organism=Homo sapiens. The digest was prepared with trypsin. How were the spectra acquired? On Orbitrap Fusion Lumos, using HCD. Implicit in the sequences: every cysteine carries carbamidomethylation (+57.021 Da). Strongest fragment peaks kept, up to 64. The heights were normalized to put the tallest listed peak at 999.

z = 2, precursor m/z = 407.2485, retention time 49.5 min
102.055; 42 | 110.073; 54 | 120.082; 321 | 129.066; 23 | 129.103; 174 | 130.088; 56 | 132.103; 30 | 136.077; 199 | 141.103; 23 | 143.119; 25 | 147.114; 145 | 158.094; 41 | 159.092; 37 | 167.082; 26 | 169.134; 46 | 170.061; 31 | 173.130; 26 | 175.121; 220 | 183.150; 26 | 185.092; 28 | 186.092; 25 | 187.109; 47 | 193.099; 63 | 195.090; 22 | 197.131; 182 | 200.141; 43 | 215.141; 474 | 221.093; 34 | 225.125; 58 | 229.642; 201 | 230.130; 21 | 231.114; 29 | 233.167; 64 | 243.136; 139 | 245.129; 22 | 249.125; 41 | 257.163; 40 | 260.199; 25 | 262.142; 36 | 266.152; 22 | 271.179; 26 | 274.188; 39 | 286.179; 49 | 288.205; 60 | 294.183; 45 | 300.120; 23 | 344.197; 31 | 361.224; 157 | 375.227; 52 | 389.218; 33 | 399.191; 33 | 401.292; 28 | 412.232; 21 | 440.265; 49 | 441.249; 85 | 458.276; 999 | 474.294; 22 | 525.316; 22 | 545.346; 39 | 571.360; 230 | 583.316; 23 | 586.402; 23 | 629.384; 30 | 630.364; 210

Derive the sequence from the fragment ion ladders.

The precursor's neutral mass is 812.482 Da, given m/z 407.2485 and charge 2+.

The y ladder begins at 19.018 (water plus a proton) and is read from the C-terminus:
y1 175.121: +156.103 = R
y2 274.188: +99.067 = V
y3 361.224: +87.036 = S
y4 458.276: +97.052 = P
y5 571.360: +113.084 = L/I
Gap between the last y ion and the whole peptide (MH+): 242.13 = a gap (could be E + L/I, or K + N, in either order)

Sequence with mass gaps: [242.13 Da]LPSVR. Any L could be I.

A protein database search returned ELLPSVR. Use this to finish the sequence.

- EL: calculated 242.127, observed 242.13
Its calculated mass is 812.476 Da, and the precursor gives 812.482.

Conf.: 99%
Explained peaks:
y4: 458.276
a2: 215.141
y5: 571.360
y1: 175.121
y4²⁺: 229.642
y3: 361.224
b2: 243.136
y4-NH3: 441.249
b2-H2O: 225.125
y4-H2O: 440.265
int SV: 187.109
a1: 102.055
y1-NH3: 158.094
y2-NH3: 257.163
y2: 274.188
y3-NH3: 344.197
int PS: 185.092
int PS-H2O: 167.082